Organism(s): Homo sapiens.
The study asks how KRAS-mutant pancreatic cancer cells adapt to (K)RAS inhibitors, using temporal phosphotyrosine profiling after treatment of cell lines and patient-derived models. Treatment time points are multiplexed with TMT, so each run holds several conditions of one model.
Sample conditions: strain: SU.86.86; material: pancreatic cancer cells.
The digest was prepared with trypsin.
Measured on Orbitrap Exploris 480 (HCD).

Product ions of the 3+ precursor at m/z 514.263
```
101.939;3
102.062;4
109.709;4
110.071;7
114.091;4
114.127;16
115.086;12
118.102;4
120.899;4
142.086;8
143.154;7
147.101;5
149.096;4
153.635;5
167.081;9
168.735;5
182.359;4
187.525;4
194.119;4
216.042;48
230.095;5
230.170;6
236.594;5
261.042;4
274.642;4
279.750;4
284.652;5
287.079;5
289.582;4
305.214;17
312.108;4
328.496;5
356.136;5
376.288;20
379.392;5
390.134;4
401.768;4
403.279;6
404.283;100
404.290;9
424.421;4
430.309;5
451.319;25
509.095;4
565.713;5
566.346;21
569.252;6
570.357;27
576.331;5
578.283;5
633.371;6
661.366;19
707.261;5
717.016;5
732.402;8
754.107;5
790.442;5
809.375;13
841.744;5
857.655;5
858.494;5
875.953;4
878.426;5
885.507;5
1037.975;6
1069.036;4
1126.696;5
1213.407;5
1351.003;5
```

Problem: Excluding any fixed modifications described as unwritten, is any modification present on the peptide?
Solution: Affirmative: a TMTpro tag on the N-terminus, carbamidomethylation on C3, phosphorylation on Y5 and a TMTpro tag on K7.

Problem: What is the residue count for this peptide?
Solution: A total of 7 residues.

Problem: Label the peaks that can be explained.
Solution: y1 +K[+304.2071] 451.319 | y2 +D 566.346 | y3 +Y[+79.9663] 809.375 | y6²⁺ +PC[+57.0215]A 569.252 | b1 +[+304.2071]-V 404.283 | b3 +PC[+57.0215] 661.366 | b4 +A 732.402 | a1 376.288 | a3 633.371 | Imm-Y(ph) 216.042 | whole tag 305.214

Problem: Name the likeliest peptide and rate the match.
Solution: [+304.2071]-VPC[+57.0215]AY[+79.9663]DK[+304.2071]
Conf.: 0.99

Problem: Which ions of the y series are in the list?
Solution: y1, y2, y3 and y6.

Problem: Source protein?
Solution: Crk-like protein (CRKL, P46109), residues 247 to 253.

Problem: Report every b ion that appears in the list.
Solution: b1, b3 and b4.

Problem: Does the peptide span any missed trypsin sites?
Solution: No missed sites.